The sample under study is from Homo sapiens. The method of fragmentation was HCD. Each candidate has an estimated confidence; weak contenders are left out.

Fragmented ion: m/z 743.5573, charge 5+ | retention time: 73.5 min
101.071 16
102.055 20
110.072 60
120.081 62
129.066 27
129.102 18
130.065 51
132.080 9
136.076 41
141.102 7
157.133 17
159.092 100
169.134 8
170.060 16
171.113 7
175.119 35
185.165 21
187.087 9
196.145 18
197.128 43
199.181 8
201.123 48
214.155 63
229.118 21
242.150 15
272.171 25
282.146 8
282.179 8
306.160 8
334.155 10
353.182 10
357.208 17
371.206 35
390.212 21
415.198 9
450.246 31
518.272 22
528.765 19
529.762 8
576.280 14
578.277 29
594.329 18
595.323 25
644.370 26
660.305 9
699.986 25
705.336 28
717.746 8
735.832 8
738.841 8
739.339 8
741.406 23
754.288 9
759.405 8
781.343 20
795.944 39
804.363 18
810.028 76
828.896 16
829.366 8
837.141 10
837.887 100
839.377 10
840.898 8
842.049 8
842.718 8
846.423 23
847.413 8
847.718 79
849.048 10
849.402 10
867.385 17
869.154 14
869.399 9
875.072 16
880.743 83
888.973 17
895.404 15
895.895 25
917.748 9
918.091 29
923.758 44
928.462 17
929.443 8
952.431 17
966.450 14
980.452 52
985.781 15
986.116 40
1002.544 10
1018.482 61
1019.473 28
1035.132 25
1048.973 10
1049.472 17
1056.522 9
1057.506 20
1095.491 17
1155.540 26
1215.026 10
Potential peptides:
1. NQIGAKFWEVISDEHGIDPTGTYHGDSDLQLDR (99%)
PTMs: none
Theoretical neutral mass: 3712.7394 Da
Mass error: +2.9 ppm
Backbone bonds with an ion: 16 of 32
Organism: Homo sapiens
Order not shown by the fragments: N1-F7, S12-E14, G16-I17, P19-T20, G21-Y23, G25-D26, L29-D32
Fragment ions: y_1 at 175.119, y_5 at 644.370, y_7 at 846.423, y_9 at 1018.482, y_10 at 1155.540, y_10²⁺ at 578.277, y_13²⁺ at 738.841, y_15²⁺ at 837.887, y_16²⁺ at 895.404, y_18²⁺ at 980.452, y_19²⁺ at 1048.973, y_22³⁺ at 810.028, y_23³⁺ at 847.718, y_24³⁺ at 880.743, y_25³⁺ at 923.758, b_7 at 759.405, b_27³⁺ at 985.781, y_7-NH3²⁺ at 415.198, y_15-H2O²⁺ at 828.896, y_15-NH3²⁺ at 829.366, b_6-H2O at 594.329, b_6-NH3 at 595.323, b_7-H2O at 741.406, b_7-H2O²⁺ at 371.206, b_8-NH3 at 928.462, b_9-H2O at 1056.522, b_9-NH3 at 1057.506, b_9-H2O²⁺ at 528.765, b_15-NH3²⁺ at 869.399, int. GA at 129.066, int. IG at 171.113, int. IS at 201.123, int. QI-CO at 214.155, int. EV at 229.118, int. QI at 242.150, int. FW-CO at 306.160, int. FW at 334.155, imm. Q at 101.071, imm. E at 102.055, imm. H at 110.072, imm. F at 120.081, imm. Y at 136.076, imm. W at 159.092, y_13²⁺ 13C at 739.339, b_27³⁺ 13C at 986.116, y_19²⁺ 13C at 1049.472